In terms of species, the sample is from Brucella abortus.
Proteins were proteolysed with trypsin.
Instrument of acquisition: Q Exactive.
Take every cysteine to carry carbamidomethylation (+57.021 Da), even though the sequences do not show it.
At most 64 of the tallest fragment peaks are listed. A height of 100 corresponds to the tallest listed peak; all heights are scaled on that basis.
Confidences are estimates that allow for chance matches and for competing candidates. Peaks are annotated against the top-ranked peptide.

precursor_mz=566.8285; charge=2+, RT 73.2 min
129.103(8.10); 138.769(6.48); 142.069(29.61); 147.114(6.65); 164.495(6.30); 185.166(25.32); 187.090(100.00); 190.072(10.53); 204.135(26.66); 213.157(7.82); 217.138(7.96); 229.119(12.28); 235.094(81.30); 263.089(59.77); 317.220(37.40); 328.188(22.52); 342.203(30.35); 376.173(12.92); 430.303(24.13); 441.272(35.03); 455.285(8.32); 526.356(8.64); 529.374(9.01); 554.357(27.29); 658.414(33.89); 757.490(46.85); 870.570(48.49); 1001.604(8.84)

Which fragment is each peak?
147.114 = y1 | 204.135 = y2 | 317.220 = y3 | 430.303 = y4 | 529.374 = y5 | 658.414 = y6 | 757.490 = y7 | 870.570 = y8 | 1001.604 = y9 | 263.089 = b2 | 376.173 = b3 | 129.103 = y1-H2O | 235.094 = a2 | 229.119 = internal VE | 328.188 = internal VEV | 342.203 = internal LVE | 441.272 = internal LVEV | 455.285 = internal EVIL

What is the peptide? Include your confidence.
MMLVEVILGK
Conf.: 0.99
Other candidates: n/a